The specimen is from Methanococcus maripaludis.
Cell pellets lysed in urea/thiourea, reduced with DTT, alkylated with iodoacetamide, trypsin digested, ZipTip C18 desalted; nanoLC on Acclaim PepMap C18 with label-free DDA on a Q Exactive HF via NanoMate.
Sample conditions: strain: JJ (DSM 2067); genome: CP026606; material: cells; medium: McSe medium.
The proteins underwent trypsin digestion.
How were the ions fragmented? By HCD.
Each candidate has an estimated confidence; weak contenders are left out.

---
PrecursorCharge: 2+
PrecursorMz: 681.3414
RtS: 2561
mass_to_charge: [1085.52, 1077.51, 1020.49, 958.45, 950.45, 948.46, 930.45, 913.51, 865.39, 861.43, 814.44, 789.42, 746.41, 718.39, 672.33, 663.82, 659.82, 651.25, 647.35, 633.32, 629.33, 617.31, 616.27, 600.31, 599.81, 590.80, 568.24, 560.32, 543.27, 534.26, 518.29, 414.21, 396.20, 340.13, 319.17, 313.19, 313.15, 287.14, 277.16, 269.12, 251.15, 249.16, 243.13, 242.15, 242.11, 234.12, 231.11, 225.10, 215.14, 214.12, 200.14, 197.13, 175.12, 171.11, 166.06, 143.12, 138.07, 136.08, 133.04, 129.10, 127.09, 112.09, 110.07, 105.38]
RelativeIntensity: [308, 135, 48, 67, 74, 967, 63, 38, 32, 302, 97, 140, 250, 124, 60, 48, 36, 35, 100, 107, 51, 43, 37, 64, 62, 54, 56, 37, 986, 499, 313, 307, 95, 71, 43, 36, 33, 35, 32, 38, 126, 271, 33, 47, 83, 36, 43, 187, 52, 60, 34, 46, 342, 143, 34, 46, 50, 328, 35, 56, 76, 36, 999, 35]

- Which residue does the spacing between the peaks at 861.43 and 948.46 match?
  The gap amounts to 87.03; the matching residue is serine (S) at residue mass 87.03.

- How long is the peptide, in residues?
  The peptide has 11 residues.

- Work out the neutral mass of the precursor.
  By the relation M = (m/z − 1.00728) × 2, M is 1360.668 Da.

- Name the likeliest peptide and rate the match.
  YLHSDIDTIER
Reliability: 0.99

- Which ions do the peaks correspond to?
  - H immonium, 110.07
- R-NH3 immonium, 112.09
- Y immonium, 136.08
- y1, 175.12
- int TI-H2O, 197.13
- int TI, 215.14
- int HS, 225.10
- int IE, 243.13
- a2, 249.16
- int LH, 251.15
- b2, 277.16
- y2-NH3, 287.14
- int HSD, 340.13
- b3-H2O, 396.20
- b3, 414.21
- y4, 518.29
- y9-H2O 2+, 534.26
- y9 2+, 543.27
- y10-H2O 2+, 590.80
- y10 2+, 599.81
- y10 2+ 13C, 600.31
- b5, 616.27
- y5, 633.32
- prec-H2O 2+, 672.33
- y6, 746.41
- y7, 861.43
- y8-H2O, 930.45
- y8, 948.46
- y9, 1085.52

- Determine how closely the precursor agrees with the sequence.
  Theoretical m/z = 681.3384, thus error = +4.4 ppm.

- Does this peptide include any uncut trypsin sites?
  Count: 0.

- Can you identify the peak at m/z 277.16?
  m/z 277.16 = b2; the first 2 residues (YL), charge 1+.